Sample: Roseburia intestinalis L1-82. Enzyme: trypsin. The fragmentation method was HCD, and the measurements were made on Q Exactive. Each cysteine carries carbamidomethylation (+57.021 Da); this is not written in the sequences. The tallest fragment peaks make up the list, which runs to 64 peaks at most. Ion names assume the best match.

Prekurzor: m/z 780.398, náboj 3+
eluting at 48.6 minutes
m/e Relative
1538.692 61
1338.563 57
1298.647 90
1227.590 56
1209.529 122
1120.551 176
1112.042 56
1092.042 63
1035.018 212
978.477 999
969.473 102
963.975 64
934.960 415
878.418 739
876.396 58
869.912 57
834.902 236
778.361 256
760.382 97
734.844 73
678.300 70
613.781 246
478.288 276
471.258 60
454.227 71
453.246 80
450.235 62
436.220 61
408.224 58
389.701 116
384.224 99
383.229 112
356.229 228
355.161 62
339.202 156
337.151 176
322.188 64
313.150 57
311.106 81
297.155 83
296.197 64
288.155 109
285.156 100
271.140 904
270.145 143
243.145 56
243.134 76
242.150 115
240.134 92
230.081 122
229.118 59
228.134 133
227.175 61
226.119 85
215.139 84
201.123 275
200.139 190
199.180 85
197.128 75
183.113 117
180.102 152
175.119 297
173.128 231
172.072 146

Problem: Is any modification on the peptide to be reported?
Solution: No, none to report.

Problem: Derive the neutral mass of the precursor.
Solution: Applying (m/z − 1.00728) × 3 yields 2338.172 Da.

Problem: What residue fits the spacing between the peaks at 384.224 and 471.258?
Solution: The observed gap, 87.034, agrees with the residue mass of serine (S), 87.032.

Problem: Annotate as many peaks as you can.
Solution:
y1 +R 175.119
y3 +FR 478.288
y6(2+) +AND 389.701
y10(2+) 613.781
y11(2+) +E 678.300
y12(2+) +L 734.844
y13(2+) +S 778.361
y14(2+) +I 834.902
y15(2+) +S 878.418
y16(2+) +L 934.960
y17(2+) +S 978.477
y18(2+) +L 1035.018
y19(2+) +N 1092.042
y20(2+) +G 1120.551
b3 +VGN 271.140
b4 +L 384.224
b5 +S 471.258
y4-H2O(2+) 288.155
y6-H2O 760.382
y7-NH3 876.396
y10-NH3 1209.529
y11-NH3 1338.563
y13-NH3 1538.692
y15-NH3(2+) 869.912
y17-H2O(2+) 969.473
y20-NH3(2+) 1112.042
b5-H2O 453.246
b5-NH3 454.227
a3 243.145
a4 356.229
internal GN 172.072
internal LS-CO 173.128
internal LS-H2O 183.113
internal NL-CO 200.139
internal LS 201.123
internal LE-CO 215.139
internal NL 228.134
internal LE 243.134
internal GNL 285.156

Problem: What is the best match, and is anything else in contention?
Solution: VGNLSLSISLEGFEDANDFRR
Estimated confidence: confident, 99%

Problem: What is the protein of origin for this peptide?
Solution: Radical SAM domain protein (ROSINTL182_05212, C7G5Q4), residues 217 to 237 (shared; other genes: 1).

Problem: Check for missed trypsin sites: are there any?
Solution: Missed cleavage count: 1; located after R20.

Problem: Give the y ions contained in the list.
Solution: y1, y3, y6, y10, y11, y12, y13, y14, y15, y16, y17, y18, y19 and y20.

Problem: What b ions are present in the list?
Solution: b3, b4 and b5.